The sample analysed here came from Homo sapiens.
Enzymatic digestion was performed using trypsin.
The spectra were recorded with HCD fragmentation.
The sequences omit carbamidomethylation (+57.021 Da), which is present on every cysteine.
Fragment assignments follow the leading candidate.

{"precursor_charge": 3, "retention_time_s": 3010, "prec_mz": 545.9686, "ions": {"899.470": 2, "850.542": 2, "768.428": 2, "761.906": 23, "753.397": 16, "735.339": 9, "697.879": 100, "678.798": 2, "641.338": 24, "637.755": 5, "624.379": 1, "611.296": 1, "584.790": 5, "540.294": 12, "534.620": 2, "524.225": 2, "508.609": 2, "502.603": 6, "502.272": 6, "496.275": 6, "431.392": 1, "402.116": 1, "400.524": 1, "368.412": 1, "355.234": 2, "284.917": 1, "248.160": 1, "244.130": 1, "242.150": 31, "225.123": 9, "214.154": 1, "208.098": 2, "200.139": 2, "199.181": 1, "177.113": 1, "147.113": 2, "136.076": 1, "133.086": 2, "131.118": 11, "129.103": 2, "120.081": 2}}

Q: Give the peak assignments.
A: {"147.113": "y1", "248.160": "y2", "496.275": "y4", "611.296": "y5", "584.790": "y10 2+", "641.338": "y11 2+", "697.879": "y12 2+", "761.906": "y13 2+", "242.150": "b2", "355.234": "b3", "129.103": "y1-H2O", "753.397": "y13-NH3 2+", "225.123": "b2-NH3", "214.154": "a2", "540.294": "precursor-NH3 3+", "120.081": "imm F"}

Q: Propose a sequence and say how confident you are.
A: LQILRVGNMDTFTK [secure, 99%]

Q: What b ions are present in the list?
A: b2 and b3.

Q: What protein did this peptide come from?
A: Toll-like receptor 2 (TLR2, O60603), residues 151 to 164.